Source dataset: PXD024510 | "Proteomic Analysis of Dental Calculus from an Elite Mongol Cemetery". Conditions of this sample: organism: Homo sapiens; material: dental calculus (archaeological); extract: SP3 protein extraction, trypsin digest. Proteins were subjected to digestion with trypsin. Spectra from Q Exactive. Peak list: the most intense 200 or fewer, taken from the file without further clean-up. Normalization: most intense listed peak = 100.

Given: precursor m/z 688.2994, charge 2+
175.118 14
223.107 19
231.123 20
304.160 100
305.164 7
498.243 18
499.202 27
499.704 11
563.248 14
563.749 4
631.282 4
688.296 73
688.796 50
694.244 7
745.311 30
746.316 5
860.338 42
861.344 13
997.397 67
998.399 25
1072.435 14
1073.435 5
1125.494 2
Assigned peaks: y1 = 175.118, y2 = 304.160, y5 = 745.311, y6 = 860.338, y7 = 997.397, y7^2+ = 499.202, y8 = 1125.494, y8^2+ = 563.248, b5 = 631.282, b8 = 1072.435, b4-18 = 498.243, a2 = 223.107, precursor^2+ = 688.296, y2 iso1 = 305.164, y7^2+ iso1 = 499.704, y8^2+ iso1 = 563.749, precursor^2+ iso1 = 688.796, y5 iso1 = 746.316, y6 iso1 = 861.344, y7 iso1 = 998.399, b8 iso1 = 1073.435
Top hit: SYKHN[Deamidated]YYDER (99%)
Modifications: deamidation on N5
Monoisotopic mass: 1374.5840 Da
Precursor error: +0.1 ppm
Intensity explained: 95%
Bonds covered: 6 of 9
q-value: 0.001
Observed mass: 1374.584 Da